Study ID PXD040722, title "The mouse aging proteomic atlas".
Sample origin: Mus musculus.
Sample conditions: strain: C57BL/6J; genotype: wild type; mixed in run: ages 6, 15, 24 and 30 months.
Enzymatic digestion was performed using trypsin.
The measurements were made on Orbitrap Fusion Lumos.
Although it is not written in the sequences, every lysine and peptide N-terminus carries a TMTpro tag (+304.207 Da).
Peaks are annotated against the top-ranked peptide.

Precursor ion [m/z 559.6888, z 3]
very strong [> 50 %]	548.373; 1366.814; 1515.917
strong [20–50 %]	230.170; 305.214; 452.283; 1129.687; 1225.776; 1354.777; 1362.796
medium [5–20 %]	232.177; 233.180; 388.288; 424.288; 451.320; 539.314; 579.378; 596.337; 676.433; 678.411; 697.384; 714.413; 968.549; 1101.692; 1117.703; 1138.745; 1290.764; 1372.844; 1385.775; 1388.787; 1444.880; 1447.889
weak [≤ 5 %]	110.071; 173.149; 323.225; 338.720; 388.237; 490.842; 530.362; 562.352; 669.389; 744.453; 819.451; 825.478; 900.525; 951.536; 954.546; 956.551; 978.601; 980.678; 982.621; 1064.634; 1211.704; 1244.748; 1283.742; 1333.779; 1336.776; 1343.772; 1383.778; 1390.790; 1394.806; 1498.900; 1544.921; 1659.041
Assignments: 305.214 [tag ion] | 424.288 [a1] | 451.320 [y1] | 452.283 [b1] | 490.842 [y3^2] | 530.362 [y2-18] | 539.314 [b2] | 548.373 [y2] | 596.337 [b3] | 669.389 [a4] | 678.411 [int(SGTK)] | 697.384 [b4] | 980.678 [y3] | 1101.692 [a5] | 1129.687 [b5] | 1138.745 [y5] | 1225.776 [y6]
Putative peptide: FSGTKPK, probability 0.99
Mods: only the fixed ones; Chemical formula: C59[13C]21H132N12[15N]6O19; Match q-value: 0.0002; Source protein: 2-hydroxyacylsphingosine 1-beta-galactosyltransferase (Ugt8, Q64676); Protein's organism: Mus musculus; Measured neutral mass: 1676.045 Da; Order not shown by the fragments: none